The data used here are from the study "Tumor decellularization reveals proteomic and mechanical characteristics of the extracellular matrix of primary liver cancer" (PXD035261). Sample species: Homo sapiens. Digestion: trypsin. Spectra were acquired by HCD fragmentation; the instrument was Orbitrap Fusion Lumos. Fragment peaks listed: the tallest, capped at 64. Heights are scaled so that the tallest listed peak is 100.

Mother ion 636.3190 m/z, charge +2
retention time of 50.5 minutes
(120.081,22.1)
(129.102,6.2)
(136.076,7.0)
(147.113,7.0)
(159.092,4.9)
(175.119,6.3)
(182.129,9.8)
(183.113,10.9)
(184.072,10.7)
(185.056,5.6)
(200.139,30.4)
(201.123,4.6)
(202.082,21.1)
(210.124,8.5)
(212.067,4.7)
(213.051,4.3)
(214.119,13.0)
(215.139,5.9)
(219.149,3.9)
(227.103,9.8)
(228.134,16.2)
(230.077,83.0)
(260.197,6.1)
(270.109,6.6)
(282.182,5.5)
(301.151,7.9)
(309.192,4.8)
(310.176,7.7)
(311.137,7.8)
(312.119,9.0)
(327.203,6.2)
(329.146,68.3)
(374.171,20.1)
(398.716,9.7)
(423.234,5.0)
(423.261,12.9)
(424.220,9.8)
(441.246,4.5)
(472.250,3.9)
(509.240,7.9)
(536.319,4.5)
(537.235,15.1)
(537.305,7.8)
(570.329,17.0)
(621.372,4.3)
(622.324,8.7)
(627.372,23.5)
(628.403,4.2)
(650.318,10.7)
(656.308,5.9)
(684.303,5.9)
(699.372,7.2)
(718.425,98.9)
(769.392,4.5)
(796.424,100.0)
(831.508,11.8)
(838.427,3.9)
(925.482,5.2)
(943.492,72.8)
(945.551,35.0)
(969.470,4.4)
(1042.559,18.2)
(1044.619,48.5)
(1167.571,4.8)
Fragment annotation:
147.11,y1 +K
260.20,y2 +L
423.26,y3 +Y
570.33,y4 +F
699.37,y5 +E
796.42,y6 +P
398.72,y6++
943.49,y7 +F
472.25,y7++
1042.56,y8 +V
230.08,b2 +ND
329.15,b3 +V
129.10,y1-H2O
925.48,y7-H2O
212.07,b2-H2O
213.05,b2-NH3
311.14,b3-H2O
312.12,b3-NH3
684.30,b6-H2O
202.08,a2
301.15,a3
227.10,PE internal
374.17,FPE internal
424.22,FYL internal
537.24,PEFY internal
650.32,PEFYL internal
120.08,imm F
136.08,imm Y
Rank 1: NDVFPEFYLK
ID confidence: 99%
Competing matches: -
Modified residues: none
Formula: C62H86N12O17
Precursor error: +0.0 ppm
Share of listed intensity explained: 56%
Backbone bonds with an ion: 8 of 9
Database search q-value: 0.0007
From protein: Collagen alpha-3(VI) chain (COL6A3, P12111)
Protein positions: 1482-1491
Protein's organism: Homo sapiens
Observed mass: 1270.623 Da
Order taken from the database: N1-D2